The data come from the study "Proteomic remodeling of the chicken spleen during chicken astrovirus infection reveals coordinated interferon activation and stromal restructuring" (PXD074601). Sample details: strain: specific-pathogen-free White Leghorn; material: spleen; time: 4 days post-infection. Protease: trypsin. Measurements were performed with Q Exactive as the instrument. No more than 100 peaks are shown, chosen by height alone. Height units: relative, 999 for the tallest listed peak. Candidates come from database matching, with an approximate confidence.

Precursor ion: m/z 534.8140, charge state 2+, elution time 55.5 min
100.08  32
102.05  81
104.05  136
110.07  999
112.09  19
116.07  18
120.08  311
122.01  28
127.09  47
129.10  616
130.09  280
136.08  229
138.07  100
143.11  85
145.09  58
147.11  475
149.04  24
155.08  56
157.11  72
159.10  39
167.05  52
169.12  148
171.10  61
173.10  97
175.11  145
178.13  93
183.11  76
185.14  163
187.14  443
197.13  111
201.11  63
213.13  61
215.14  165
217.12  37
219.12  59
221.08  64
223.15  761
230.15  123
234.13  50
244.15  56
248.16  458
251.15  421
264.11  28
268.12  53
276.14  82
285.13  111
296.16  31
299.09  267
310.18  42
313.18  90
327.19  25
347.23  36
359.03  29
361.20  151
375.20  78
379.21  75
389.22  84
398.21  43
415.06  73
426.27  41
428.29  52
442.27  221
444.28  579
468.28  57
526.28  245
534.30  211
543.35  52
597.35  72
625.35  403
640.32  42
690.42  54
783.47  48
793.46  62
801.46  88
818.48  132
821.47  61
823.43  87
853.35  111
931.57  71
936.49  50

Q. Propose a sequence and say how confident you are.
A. HIQFVPVTK
ID confidence: very strong, 99%

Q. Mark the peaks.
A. H immonium at 110.07, F immonium at 120.08, y_1-NH3+ at 130.09, y_1+ at 147.11, a_2+ at 223.15, y_2-H2O+ at 230.15, y_2+ at 248.16, b_2+ at 251.15, int QF at 276.14, b_5++ at 313.18, y_3+ at 347.23, b_3-H2O+ at 361.20, int QFV at 375.20, b_3+ at 379.21, int IQF at 389.22, y_4-H2O+ at 426.27, y_4+ at 444.28, b_4+ at 526.28, y_5+ at 543.35, a_5+ at 597.35, b_5+ at 625.35, y_6+ at 690.42, y_7-NH3+ at 801.46, y_7+ at 818.48, b_7+ at 821.47, y_8+ at 931.57

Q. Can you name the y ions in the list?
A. y1, y2, y3, y4, y5, y6, y7 and y8.

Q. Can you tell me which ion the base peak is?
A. The ion H immonium gives the peak at m/z 110.07; it corresponds to the immonium ion of histidine.